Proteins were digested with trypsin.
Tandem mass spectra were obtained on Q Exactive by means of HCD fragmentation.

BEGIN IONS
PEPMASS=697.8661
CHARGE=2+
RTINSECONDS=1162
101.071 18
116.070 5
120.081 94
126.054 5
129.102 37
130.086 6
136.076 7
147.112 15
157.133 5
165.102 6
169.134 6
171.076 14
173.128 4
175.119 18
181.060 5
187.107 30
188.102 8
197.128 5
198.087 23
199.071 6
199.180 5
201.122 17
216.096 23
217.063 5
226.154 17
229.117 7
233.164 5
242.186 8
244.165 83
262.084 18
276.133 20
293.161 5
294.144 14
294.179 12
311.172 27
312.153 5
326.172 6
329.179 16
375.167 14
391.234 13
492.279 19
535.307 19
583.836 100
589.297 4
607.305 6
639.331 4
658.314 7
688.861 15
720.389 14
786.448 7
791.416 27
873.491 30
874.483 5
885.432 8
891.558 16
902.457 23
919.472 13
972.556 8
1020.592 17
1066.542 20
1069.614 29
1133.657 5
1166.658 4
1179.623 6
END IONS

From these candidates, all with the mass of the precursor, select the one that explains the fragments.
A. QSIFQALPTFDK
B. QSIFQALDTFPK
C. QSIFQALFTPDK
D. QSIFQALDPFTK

B, which is QSIFQALDTFPK.

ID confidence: 99%
Assigned peaks: y1 at 147.112, y2 at 244.165, y3 at 391.234, y4 at 492.279, y5 at 607.305, y6 at 720.389, y7 at 791.416, y8 at 919.472, y9 at 1066.542, y10 at 1179.623, b2 at 216.096, b3 at 329.179, y1-H2O at 129.102, y1-NH3 at 130.086, y2-H2O at 226.154, y5-H2O at 589.297, y8-NH3 at 902.457, b2-H2O at 198.087, b2-NH3 at 199.071, b3-H2O at 311.172, b3-NH3 at 312.153, b6-NH3 at 658.314, b8-H2O at 885.432, a1 at 101.071, a2 at 188.102, parent-H2O(2+) at 688.861, SI-CO internal at 173.128, SI internal at 201.122, LD internal at 229.117, FQ internal at 276.133, imm. F at 120.081